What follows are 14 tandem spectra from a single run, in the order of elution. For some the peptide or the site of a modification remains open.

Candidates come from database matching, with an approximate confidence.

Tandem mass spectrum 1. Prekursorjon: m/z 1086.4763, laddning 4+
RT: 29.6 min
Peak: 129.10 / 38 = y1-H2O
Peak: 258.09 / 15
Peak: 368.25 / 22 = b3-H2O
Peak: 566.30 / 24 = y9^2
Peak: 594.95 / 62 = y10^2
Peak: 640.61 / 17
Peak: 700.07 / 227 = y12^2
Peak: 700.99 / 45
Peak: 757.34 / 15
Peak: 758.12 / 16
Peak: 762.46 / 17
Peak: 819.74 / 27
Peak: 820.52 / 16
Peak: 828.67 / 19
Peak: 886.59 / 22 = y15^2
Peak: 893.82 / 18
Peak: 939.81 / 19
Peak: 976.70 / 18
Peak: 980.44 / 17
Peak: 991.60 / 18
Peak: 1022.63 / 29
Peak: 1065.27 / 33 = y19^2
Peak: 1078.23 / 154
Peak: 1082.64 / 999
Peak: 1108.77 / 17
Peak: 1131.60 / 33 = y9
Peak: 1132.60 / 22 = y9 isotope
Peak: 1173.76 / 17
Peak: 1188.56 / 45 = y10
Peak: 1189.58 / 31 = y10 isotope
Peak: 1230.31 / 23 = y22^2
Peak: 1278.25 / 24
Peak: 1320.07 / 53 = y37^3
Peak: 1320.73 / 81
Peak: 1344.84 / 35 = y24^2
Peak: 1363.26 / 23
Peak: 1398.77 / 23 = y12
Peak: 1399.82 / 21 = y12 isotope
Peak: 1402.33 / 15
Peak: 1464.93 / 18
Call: QEKPVNGEDKGDSGVDTQNSEGNADEEDPLGPNCYYDKTK
Match probability: 90%
PTMs: none | Mass error: +0.8 ppm | Share of listed intensity explained: 30% | Precursor neutral mass: 4341.876 Da

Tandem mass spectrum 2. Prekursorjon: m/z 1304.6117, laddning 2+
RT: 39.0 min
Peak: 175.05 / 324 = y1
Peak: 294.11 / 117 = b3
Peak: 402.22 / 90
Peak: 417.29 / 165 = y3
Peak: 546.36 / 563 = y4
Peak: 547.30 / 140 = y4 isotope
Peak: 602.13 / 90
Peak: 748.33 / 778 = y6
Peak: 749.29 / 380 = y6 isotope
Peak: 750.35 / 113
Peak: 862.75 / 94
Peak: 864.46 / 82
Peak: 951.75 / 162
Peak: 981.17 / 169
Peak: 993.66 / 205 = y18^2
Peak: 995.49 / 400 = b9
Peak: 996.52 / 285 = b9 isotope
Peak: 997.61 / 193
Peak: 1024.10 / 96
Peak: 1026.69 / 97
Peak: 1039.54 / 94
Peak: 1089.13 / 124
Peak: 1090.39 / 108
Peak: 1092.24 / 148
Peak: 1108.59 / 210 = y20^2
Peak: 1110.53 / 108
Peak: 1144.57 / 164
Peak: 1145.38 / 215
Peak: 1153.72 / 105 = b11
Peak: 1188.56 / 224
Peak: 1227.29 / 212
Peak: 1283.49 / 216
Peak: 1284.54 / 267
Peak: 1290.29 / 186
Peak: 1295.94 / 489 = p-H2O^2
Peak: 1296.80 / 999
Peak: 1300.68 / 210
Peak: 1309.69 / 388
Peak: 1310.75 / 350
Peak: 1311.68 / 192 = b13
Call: VGHVTERTDASSASSFLDSDELER
Match probability: 90%
PTMs: none | Mass error: +1.5 ppm | Share of listed intensity explained: 46% | Precursor neutral mass: 2607.209 Da

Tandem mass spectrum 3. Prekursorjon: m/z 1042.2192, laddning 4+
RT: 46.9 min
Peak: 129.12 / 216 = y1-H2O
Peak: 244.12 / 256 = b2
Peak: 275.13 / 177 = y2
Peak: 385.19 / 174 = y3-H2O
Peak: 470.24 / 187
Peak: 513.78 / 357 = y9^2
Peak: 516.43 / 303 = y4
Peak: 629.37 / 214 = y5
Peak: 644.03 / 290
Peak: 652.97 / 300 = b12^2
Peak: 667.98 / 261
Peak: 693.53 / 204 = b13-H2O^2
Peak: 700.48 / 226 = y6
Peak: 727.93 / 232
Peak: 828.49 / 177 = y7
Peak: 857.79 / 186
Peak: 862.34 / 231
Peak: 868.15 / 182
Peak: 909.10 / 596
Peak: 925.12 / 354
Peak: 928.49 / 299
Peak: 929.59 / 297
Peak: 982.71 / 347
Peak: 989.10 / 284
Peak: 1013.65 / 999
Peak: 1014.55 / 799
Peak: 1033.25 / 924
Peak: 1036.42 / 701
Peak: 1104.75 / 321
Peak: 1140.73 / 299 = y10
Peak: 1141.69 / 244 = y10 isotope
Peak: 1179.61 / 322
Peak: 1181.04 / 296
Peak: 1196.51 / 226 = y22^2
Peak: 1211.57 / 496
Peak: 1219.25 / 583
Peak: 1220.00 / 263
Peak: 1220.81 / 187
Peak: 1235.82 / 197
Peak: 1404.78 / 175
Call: DQSNKQGDETNSVGEEGTATQDTSSQDSENPTQALLQQK
Match probability: 90%
PTMs: none | Mass error: +0.9 ppm | Share of listed intensity explained: 25% | Precursor neutral mass: 4164.848 Da

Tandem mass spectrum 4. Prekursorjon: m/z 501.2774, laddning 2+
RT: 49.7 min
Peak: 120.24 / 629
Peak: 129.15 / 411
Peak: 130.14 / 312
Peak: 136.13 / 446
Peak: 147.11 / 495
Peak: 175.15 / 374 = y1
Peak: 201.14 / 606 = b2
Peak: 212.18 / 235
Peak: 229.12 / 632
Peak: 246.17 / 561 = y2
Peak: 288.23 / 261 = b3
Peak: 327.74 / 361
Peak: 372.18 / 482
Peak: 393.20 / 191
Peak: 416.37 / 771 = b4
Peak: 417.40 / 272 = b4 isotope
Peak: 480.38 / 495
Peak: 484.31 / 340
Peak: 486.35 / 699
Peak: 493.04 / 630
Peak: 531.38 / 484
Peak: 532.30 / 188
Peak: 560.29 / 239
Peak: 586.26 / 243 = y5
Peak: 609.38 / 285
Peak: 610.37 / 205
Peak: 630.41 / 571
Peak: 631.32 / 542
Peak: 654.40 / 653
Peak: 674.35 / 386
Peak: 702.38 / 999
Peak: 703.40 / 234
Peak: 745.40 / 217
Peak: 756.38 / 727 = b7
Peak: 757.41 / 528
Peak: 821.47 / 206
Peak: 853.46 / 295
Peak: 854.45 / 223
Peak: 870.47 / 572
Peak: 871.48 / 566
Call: EASKRPSAR
Match probability: 55%
Precursor neutral mass: 1000.540 Da

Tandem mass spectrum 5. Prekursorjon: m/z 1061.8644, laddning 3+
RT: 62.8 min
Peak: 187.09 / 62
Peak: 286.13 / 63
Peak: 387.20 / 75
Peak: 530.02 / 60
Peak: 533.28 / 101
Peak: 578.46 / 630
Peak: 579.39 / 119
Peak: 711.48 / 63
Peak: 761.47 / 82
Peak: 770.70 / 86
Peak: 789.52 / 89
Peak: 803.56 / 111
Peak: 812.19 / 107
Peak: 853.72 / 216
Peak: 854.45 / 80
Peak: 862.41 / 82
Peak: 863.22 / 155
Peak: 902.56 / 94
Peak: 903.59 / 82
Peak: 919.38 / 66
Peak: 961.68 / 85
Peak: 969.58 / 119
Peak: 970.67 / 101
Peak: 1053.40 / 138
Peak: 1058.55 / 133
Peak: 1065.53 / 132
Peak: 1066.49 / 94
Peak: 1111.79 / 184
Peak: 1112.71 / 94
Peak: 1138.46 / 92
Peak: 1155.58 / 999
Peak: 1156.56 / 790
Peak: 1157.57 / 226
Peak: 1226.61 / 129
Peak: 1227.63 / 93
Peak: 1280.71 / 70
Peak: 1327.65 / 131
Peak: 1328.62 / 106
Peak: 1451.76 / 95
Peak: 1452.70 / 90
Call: not identified
Precursor neutral mass: 3182.571 Da

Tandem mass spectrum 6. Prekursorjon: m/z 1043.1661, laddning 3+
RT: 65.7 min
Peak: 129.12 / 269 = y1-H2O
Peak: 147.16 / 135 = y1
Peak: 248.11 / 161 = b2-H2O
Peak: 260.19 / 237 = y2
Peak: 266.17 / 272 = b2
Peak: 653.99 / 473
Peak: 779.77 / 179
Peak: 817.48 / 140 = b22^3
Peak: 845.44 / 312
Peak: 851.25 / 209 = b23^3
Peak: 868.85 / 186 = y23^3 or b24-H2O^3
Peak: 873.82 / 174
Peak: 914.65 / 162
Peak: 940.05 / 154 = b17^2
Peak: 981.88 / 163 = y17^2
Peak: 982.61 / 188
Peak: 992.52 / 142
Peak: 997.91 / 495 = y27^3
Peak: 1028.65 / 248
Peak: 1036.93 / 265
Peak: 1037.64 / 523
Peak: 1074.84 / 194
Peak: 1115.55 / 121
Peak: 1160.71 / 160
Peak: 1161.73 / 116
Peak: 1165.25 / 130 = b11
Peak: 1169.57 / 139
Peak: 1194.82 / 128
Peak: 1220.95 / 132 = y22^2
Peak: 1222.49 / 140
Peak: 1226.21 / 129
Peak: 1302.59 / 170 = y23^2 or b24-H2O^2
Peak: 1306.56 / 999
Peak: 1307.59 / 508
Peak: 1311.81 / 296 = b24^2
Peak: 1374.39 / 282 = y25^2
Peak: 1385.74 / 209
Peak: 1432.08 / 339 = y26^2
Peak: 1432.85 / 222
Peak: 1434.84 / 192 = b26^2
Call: HKDGSYSAFGDQNGEREGNTWLTAFVLK
Match probability: 90%
PTMs: none | Mass error: -1.0 ppm | Share of listed intensity explained: 41% | Precursor neutral mass: 3126.476 Da

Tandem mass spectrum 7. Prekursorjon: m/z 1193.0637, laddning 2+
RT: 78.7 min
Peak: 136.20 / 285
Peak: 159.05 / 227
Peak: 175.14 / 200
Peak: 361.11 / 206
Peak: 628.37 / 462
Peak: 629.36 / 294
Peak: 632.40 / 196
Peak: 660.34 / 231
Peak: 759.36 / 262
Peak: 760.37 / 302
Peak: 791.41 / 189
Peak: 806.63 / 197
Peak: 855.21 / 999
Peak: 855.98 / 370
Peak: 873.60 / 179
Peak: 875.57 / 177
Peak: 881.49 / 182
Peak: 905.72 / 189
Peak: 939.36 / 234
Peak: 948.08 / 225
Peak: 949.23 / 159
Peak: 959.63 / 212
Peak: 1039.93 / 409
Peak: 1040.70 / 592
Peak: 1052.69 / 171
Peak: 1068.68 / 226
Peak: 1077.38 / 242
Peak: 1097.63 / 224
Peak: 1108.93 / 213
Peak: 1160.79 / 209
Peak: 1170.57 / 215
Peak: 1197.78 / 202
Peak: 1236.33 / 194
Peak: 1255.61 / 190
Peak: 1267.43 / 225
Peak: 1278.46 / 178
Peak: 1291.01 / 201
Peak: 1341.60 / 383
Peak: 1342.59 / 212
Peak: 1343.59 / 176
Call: not identified
Precursor neutral mass: 2384.113 Da

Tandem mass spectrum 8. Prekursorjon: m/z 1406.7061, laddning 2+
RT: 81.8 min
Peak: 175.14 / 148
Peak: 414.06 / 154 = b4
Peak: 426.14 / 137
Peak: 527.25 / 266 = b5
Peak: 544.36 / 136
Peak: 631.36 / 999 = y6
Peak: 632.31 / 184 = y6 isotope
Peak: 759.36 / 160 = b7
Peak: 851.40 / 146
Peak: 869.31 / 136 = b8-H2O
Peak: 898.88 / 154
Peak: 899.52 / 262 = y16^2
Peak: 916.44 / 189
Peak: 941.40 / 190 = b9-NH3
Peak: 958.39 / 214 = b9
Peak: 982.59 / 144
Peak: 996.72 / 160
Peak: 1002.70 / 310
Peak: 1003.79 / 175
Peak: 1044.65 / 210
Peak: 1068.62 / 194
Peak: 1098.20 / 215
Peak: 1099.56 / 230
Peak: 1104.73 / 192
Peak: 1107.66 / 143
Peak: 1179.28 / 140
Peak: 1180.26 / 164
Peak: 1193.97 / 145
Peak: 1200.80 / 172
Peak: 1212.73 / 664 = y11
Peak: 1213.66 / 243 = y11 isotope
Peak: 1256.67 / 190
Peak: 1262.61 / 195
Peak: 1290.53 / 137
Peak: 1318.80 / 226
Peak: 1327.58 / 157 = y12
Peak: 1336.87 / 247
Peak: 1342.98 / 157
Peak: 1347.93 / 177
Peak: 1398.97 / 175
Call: NIADLMTQAGVEELDPENKIPTAQKS
Match probability: 90%
PTMs: none | Mass error: +0.6 ppm | Share of listed intensity explained: 42% | Precursor neutral mass: 2811.398 Da

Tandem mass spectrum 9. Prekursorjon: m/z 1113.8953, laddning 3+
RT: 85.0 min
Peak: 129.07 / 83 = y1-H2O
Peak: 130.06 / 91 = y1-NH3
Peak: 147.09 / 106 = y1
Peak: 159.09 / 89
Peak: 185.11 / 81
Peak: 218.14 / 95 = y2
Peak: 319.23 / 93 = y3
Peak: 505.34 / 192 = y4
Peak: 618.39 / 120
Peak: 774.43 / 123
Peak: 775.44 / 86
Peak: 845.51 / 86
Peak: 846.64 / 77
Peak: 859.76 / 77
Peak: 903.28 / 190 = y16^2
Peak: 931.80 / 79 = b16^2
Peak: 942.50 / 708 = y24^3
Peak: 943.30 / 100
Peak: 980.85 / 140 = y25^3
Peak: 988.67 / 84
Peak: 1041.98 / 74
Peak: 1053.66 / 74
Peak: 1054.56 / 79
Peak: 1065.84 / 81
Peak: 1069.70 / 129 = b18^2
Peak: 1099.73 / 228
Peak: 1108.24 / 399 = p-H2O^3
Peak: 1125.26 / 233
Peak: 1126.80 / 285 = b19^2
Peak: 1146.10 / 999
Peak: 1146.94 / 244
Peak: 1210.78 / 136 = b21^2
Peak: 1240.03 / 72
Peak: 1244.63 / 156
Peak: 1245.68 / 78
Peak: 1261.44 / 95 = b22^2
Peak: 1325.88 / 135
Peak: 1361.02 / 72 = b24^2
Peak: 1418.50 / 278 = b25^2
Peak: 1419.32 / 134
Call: TGLEDPERYLFVDRAVIYNPATQADWTAK
Match probability: 90%
PTMs: none | Mass error: +2.1 ppm | Share of listed intensity explained: 47% | Precursor neutral mass: 3338.664 Da

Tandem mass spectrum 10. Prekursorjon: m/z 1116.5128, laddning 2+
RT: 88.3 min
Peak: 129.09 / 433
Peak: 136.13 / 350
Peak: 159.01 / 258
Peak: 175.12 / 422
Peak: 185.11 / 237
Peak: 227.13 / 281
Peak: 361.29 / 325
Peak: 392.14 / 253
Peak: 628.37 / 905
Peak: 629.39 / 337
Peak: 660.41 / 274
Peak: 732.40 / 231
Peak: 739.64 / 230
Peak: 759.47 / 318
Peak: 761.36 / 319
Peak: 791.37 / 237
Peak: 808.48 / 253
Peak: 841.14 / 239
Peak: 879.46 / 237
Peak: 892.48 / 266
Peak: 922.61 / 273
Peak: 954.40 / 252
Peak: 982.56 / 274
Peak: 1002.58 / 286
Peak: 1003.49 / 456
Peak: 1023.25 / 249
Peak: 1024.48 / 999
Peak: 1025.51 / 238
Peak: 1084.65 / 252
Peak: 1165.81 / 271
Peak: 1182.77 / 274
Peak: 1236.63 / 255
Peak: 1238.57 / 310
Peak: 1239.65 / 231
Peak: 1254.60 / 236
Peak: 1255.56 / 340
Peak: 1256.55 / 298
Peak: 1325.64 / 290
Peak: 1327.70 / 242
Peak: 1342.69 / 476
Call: none found
Precursor neutral mass: 2231.011 Da

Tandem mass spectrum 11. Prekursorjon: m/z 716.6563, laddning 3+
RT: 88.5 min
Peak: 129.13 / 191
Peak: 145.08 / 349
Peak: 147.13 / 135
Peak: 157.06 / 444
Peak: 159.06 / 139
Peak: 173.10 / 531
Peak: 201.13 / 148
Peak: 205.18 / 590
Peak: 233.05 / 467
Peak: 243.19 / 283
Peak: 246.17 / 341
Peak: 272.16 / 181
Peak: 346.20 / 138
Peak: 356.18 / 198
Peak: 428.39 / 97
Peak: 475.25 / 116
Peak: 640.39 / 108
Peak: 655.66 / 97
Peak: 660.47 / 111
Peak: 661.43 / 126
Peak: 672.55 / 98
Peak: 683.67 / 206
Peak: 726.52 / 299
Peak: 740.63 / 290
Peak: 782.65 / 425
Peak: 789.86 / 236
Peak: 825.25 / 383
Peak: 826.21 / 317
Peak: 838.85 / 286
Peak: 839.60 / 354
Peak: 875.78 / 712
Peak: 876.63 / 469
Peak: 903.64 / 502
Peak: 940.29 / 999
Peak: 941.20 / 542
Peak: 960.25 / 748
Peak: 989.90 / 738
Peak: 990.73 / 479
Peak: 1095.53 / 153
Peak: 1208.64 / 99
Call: no reliable match
Precursor neutral mass: 2146.947 Da

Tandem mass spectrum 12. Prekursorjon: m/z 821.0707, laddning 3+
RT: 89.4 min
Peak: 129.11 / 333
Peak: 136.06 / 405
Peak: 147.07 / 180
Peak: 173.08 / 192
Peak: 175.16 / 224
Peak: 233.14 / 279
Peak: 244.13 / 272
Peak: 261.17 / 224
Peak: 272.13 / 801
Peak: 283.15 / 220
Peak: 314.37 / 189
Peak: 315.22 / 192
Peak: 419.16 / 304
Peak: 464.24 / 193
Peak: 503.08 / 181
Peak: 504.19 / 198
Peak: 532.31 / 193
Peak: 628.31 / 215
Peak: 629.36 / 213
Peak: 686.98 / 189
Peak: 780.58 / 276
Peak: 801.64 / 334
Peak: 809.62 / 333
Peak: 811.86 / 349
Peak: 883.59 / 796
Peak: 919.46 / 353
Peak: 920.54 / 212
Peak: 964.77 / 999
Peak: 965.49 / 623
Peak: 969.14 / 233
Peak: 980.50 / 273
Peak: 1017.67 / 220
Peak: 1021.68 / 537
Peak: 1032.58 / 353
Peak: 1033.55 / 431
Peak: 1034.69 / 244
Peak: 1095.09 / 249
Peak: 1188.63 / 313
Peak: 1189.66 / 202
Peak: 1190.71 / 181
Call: no reliable match
Precursor neutral mass: 2460.190 Da

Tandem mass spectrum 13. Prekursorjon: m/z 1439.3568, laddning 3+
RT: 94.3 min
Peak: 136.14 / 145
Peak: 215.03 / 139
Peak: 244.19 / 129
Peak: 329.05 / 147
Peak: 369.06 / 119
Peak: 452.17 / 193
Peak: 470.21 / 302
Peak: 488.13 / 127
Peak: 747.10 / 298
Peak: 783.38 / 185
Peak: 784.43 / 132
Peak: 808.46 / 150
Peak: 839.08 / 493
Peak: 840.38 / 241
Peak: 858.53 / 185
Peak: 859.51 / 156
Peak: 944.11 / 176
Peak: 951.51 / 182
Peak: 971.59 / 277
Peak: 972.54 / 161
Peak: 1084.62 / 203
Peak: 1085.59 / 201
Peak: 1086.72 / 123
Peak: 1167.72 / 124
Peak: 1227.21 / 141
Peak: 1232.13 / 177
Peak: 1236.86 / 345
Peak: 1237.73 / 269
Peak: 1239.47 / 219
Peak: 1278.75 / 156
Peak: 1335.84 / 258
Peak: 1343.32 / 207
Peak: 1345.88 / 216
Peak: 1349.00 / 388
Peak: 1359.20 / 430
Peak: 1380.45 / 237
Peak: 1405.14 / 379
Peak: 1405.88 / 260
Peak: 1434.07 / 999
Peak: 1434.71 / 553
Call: unassigned
Precursor neutral mass: 4315.049 Da

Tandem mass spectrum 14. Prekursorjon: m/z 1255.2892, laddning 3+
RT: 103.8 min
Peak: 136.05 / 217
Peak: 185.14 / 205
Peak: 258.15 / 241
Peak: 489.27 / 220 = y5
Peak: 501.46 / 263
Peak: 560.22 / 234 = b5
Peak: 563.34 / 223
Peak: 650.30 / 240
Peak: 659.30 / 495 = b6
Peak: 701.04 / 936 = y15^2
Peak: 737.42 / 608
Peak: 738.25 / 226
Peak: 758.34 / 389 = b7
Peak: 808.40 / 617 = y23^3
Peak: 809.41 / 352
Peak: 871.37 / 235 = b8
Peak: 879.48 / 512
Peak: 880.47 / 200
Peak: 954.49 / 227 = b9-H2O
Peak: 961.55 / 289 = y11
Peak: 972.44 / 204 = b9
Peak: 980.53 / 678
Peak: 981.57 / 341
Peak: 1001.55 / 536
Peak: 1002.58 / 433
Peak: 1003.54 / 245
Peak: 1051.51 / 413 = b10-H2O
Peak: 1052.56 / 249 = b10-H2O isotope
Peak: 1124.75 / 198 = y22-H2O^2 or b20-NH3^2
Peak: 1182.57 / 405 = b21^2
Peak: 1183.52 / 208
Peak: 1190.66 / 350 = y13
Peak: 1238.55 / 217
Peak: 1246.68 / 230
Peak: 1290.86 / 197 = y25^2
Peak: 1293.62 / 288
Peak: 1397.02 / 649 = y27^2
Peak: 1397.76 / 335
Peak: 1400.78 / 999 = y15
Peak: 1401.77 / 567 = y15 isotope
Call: AEDEDVVLTPDGTREFLTFEVPLNDSGSAGLGVSVK
Match probability: 90%
PTMs: none | Mass error: -0.5 ppm | Share of listed intensity explained: 54% | Precursor neutral mass: 3762.846 Da

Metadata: The sample originates from Mus musculus. The study examines the order of chromatin and transcription changes during X chromosome loss of activity, induced by doxycycline-driven Xist expression in female mouse embryonic stem cells. To find HDAC3 interaction partners, anti-FLAG immunoprecipitations from endogenously 3xFLAG-tagged HDAC3 cells were compared with untagged parental cells by label-free mass spectrometry, in five replicates each. Sample details: strain: TX1072 female embryonic stem cell line or derived clone; material: embryonic stem cell nuclear extract; extract: anti-FLAG immunoprecipitation, on-bead digest. Protein digestion was performed with trypsin. MS/MS on Orbitrap Fusion, fragmentation by HCD. Fragment m/z values are accurate only to about 0.5.